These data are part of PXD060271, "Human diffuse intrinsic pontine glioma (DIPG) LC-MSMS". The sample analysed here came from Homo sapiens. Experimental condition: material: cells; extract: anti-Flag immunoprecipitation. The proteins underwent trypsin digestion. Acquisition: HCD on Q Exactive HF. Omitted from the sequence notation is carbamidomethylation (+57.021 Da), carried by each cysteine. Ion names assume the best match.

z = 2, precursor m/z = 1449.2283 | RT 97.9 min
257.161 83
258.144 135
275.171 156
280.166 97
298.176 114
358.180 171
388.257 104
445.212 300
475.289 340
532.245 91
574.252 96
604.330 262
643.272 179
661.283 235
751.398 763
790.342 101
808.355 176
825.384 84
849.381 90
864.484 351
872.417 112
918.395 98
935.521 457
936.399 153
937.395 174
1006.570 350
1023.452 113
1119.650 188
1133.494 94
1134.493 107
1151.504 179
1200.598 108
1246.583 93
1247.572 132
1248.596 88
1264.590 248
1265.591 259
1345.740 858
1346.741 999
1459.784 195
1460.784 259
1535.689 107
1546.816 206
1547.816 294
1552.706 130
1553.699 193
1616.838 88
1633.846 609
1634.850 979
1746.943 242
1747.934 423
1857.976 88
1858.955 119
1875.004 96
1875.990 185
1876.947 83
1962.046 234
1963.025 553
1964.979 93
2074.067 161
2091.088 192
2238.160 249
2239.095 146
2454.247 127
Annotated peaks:
- y2, 275.171
- y3, 388.257
- y4, 475.289
- y5, 604.330
- y6, 751.398
- y7, 864.484
- y8, 935.521
- y9, 1006.570
- y10, 1119.650
- y12, 1345.740
- y13, 1459.784
- y14, 1546.816
- y15, 1633.846
- y16, 1746.943
- y17, 1875.004
- b3, 298.176
- b4, 445.212
- b5, 532.245
- b6, 661.283
- b7, 808.355
- b9, 1023.452
- b10, 1151.504
- b11, 1264.590
- b14, 1552.706
- y2-H2O, 257.161
- y2-NH3, 258.144
- y15-NH3, 1616.838
- y17-NH3, 1857.976
- b3-H2O, 280.166
- b6-H2O, 643.272
- b7-H2O, 790.342
- b8-CH4SO, 872.417
- b8-H2O, 918.395
- b10-H2O, 1133.494
- b10-NH3, 1134.493
- b11-CH4SO, 1200.598
- b11-H2O, 1246.583
- b11-NH3, 1247.572
- b14-NH3, 1535.689
- int(PLM[Oxidation]), 358.180
- int(PLM[Oxidation]SE), 574.252
- b11 13C, 1265.591
- y12 13C, 1346.741
- y13 13C, 1460.784
- y14 13C, 1547.816
- b14 13C, 1553.699
- y15 13C, 1634.850
- y16 13C, 1747.934
Best candidate: SPLM[Oxidation]SEFQSQISSNPELAAIFESIQK
P(correct): 0.99
Also possible: n/a
Molecular formula: C127H201N31O44S; Theoretical neutral mass: 2896.4164 Da; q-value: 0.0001; From protein: Cullin-associated NEDD8-dissociated protein 1 (CAND1, Q86VP6); Organism: Homo sapiens; Precursor neutral mass: 2896.442 Da